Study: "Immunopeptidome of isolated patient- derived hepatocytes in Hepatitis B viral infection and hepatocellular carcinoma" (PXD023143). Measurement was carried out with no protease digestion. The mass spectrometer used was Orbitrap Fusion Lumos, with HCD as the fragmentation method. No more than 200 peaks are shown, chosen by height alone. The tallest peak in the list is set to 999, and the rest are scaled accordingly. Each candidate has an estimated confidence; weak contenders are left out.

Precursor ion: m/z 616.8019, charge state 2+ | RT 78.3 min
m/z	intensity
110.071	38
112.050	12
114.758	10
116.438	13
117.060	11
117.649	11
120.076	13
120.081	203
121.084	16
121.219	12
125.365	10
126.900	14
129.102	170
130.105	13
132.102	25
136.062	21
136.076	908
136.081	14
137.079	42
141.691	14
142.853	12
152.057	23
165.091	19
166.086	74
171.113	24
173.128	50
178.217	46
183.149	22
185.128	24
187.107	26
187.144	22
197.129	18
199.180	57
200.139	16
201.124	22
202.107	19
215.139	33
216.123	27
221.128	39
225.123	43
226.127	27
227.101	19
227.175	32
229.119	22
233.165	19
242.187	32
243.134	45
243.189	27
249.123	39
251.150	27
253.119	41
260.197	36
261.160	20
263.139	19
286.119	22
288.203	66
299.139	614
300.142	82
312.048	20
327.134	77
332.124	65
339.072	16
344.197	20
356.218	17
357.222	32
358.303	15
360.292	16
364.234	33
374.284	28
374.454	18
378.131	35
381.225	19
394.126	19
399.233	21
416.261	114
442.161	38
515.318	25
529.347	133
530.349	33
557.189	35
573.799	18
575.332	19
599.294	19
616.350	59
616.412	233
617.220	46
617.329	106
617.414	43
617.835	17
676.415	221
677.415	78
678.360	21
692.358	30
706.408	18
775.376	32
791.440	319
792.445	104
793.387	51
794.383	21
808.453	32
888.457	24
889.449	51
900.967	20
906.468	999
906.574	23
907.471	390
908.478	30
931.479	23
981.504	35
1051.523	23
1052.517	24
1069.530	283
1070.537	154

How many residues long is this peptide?
The peptide has 9 residues.

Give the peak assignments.
mz,ion
132.102,y1 +L
288.203,y2 +R
416.261,y3 +Q
529.347,y4 +L
676.415,y5 +F
791.440,y6 +D
906.468,y7 +D
1069.530,y8 +Y
327.134,b2 +YY
442.161,b3 +D
557.189,b4 +D
399.233,y3-NH3
888.457,y7-H2O
889.449,y7-NH3
1051.523,y8-H2O
299.139,a2
233.165,int(FL-CO)
261.160,int(FL)
378.131,int(DDF)
394.126,int(YDD)
120.081,Imm-F
136.076,Imm-Y
121.084,Imm-F M+1
137.079,Imm-Y M+1
300.142,a2 M+1
530.349,y4 M+1
677.415,y5 M+1
792.445,y6 M+1
907.471,y7 M+1
908.478,y7 M+2
1070.537,y8 M+1

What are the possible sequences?
YYDDFLQRL (almost certain)

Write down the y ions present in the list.
y1, y2, y3, y4, y5, y6, y7 and y8.

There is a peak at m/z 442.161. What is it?
Peak m/z 442.161 -> b3: the first 3 residues (YYD), charge 1+.

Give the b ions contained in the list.
b2, b3 and b4.

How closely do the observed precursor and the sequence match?
+1.5 ppm, based on a calculated m/z of 616.8009.